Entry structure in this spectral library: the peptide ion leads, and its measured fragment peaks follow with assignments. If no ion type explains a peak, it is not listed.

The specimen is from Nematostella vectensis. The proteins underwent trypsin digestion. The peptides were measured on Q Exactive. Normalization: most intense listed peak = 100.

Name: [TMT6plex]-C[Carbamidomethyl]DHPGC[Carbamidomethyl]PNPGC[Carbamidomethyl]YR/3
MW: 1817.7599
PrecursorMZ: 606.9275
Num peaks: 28
110.071 18 H immonium
133.043 34 C(cam) immonium
155.081 17 int. PG
175.118 16 y1
184.107 6 int. PN-CO
212.102 14 int. PN
230.169 8 intact tag
315.111 37 int. PGC[Carbamidomethyl]
390.199 7 b1
498.211 5 y3
505.226 78 b2
555.232 9 y4
614.289 73 a3
624.273 5 b3-H2O
635.258 14 y5-NH3
642.284 100 b3
652.284 8 y5
739.336 5 b4
749.300 5 y6-NH3
766.326 12 y6
796.358 30 b5
863.379 73 y7
928.393 35 a6
956.388 13 b6
1023.409 12 y8
1080.430 16 y9
1167.483 8 b8
1177.484 11 y10
Match probability: 0.99

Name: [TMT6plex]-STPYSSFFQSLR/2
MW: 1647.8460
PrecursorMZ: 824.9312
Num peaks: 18
101.071 7 Q immonium
112.087 5 R-NH3 immonium
120.081 34 F immonium
136.075 16 Y immonium
158.092 7 y1-NH3
175.118 33 y1
230.169 100 intact tag
289.206 8 a1
317.201 19 b1
390.254 11 a2
418.248 17 b2
815.920 6 parent-H2O++
852.420 5 b6
971.488 6 y8
999.505 8 b7
1146.555 6 b8
1231.607 33 y10
1332.658 7 y11
Match probability: 0.99

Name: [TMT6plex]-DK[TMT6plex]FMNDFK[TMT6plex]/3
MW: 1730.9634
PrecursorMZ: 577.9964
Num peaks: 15
120.081 14 F immonium
230.169 100 intact tag
345.196 16 b1
376.274 27 y1
523.344 38 y2
638.365 7 y3
674.457 7 a2
752.403 12 y4
821.526 16 a3
849.522 13 b3
883.450 7 y5
952.567 13 a4
980.561 7 b4
1209.628 47 b6
1387.780 14 y7
Match probability: 0.99

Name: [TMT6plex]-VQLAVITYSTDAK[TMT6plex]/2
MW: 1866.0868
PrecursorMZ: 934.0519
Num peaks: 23
136.075 8 Y immonium
230.170 100 intact tag
301.243 23 a1
329.238 37 b1
376.275 28 y1
447.312 70 y2
457.296 38 b2
542.385 9 a3
562.338 6 y3
570.380 28 b3
641.417 42 b4
663.386 8 y4
712.491 4 a5
740.485 36 b5
750.416 13 y5
853.568 15 b6
913.481 8 y6
954.615 6 b7
1014.529 16 y7
1127.610 15 y8
1226.683 8 y9
1297.715 6 y10
1420.788 5 b11
Match probability: 0.99